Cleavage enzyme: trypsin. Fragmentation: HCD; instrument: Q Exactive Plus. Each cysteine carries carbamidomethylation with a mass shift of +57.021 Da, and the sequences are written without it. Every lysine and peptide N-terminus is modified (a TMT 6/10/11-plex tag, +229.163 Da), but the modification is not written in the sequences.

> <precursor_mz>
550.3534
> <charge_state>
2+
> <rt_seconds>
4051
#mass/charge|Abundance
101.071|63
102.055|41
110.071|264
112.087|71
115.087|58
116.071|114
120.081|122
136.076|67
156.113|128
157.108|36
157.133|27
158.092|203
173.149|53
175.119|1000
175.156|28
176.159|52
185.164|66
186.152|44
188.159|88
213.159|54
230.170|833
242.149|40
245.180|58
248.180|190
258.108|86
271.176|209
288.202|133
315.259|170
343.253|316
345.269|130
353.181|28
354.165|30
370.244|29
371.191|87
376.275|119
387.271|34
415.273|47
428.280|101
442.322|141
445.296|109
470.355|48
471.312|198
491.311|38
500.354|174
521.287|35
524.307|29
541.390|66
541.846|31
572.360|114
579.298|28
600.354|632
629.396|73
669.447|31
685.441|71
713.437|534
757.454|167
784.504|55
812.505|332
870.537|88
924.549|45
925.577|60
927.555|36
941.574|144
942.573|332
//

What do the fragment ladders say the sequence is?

Precursor at m/z 550.3534 and 2+, hence neutral mass 1098.692 Da.

Take water plus a proton (19.018) as the start and read the y series from the C-terminus:
y1 175.119: +156.101 = R
y2 288.202: +113.083 = L/I
y3 387.271: +99.069 = V
y4 500.354: +113.083 = L/I
y5 629.396: +129.042 = E
y6 757.454: +128.058 = Q
Spacing between the final y ion and MH+: 342.25 = L/I with the terminal +229.16

Reading the b ions from the N-terminus, with a proton (1.007) as the start:
b1 343.253: +342.246 = L/I with the terminal +229.16
b2 471.312: +128.059 = Q
b3 600.354: +129.042 = E
b4 713.437: +113.083 = L/I
b5 812.505: +99.068 = V
(MH+ - H2O) less the final b ion: 269.18 = a gap that fits L/I + R (order open)

matched_peptide = LQELVLR; calculated_mass = 1098.696 Da. The ladders do not distinguish L from I.

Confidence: 0.99
Peak annotations: {"imm(Q)": 101.07, "imm(E)": 102.06, "imm(R-NH3)": 112.09, "y1-H2O": 157.11, "y1-NH3": 158.09, "y1": 175.12, "int(LV-CO)": 185.16, "int(LV)": 213.16, "tag ion": 230.17, "int(QE)": 258.11, "y2-NH3": 271.18, "y2": 288.20, "a1": 315.26, "b1": 343.25, "int(QEL-H2O)": 353.18, "y3-NH3": 370.24, "int(QEL)": 371.19, "y3": 387.27, "b2": 471.31, "y4": 500.35, "precursor-NH3^2": 541.85, "a3": 572.36, "b3": 600.35, "y5": 629.40, "a4": 685.44, "b4": 713.44, "y6": 757.45, "b5": 812.51}